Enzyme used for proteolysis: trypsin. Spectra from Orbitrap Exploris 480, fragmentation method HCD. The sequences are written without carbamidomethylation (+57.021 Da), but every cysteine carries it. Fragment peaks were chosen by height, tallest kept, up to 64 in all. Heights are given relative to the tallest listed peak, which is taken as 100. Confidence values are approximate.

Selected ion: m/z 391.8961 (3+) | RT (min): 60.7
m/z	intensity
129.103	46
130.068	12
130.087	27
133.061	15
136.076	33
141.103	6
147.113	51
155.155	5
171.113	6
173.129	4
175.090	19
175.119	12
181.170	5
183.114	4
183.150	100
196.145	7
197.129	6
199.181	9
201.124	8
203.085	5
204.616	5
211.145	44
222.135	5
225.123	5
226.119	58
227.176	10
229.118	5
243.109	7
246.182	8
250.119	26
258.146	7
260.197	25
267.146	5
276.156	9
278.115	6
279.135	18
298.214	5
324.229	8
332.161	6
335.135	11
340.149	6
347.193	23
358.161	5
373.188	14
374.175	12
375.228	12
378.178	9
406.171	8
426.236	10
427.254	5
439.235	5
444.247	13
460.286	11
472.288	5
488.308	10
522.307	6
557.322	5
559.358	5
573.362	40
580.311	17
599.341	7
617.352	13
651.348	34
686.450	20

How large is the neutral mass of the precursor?
Multiplying (m/z − 1.00728) by 3 gives a neutral mass of 1172.666 Da.

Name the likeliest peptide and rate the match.
KVESIELDIK (prob. 99%)

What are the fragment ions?
- y1-H2O, 129.103
- y1-NH3, 130.087
- y1, 147.113
- b2-NH3, 211.145
- y2, 260.197
- int(ELD-H2O), 340.149
- int(ELD), 358.161
- y3, 375.228
- b4-H2O, 426.236
- b4, 444.247
- y4, 488.308
- y5-H2O, 599.341
- y5, 617.352

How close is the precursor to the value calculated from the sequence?
A theoretical m/z of 391.8957 puts the error at +1.0 ppm.

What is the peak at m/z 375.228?
Peak at m/z 375.228, assigned y3: the last 3 residues (DIK), charge 1+.

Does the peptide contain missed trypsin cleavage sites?
The number of missed sites is 1: after K1.